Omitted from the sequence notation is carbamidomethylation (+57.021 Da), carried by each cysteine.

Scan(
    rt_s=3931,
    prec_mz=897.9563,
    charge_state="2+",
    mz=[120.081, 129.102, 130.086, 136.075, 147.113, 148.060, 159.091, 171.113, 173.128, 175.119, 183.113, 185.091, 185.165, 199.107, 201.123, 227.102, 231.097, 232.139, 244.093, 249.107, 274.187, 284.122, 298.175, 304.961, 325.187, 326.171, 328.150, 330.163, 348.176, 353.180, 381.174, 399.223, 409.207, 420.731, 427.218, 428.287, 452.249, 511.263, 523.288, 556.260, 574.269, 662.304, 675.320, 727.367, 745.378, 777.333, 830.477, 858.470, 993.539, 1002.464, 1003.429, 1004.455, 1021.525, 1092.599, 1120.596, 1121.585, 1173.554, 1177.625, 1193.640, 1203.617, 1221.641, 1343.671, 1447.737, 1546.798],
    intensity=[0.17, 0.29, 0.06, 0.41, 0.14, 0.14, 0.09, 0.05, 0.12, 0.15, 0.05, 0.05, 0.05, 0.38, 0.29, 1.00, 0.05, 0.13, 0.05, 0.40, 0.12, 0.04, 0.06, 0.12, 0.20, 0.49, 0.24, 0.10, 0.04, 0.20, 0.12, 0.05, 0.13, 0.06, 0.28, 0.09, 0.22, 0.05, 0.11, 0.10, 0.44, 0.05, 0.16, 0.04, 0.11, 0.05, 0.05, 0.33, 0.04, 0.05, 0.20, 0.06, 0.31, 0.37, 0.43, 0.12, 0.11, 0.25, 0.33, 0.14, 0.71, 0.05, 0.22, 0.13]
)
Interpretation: RGSETLTLYVTPEVTE (99%)
Chemical formula: C78H127N19O29 | Error: -3.7 ppm | Share of listed intensity explained: 53% | Bonds covered: 8 of 15 | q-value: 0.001 | Protein's organism: Mus musculus | Measured neutral mass: 1793.898 Da
Ion assignments: 136.075 is immonium Y, 148.060 is y1, 231.097 is y2-H2O, 249.107 is y2, 298.175 is VTP internal, 326.171 is PEV internal, 328.150 is TPE internal, 330.163 is y3-H2O, 348.176 is y3, 420.731 is b8-H2O^2, 427.218 is VTPE internal, 511.263 is b9^2, 556.260 is y5-H2O, 574.269 is y5, 675.320 is y6, 727.367 is b7-H2O, 745.378 is b7, 858.470 is b8, 993.539 is a9, 1021.525 is b9, 1092.599 is a10, 1120.596 is b10, 1193.640 is a11, 1203.617 is b11-H2O, 1221.641 is b11, 1447.737 is b13, 1546.798 is b14

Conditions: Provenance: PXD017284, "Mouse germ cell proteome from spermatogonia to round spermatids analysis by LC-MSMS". Species: Mus musculus. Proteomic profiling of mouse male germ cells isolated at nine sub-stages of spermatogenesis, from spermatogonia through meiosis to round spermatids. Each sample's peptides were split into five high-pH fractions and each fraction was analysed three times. Sample details: material: male germ cells; fraction: fraction 1. Digestion: trypsin. Recorded with HCD fragmentation (instrument: Q Exactive HF).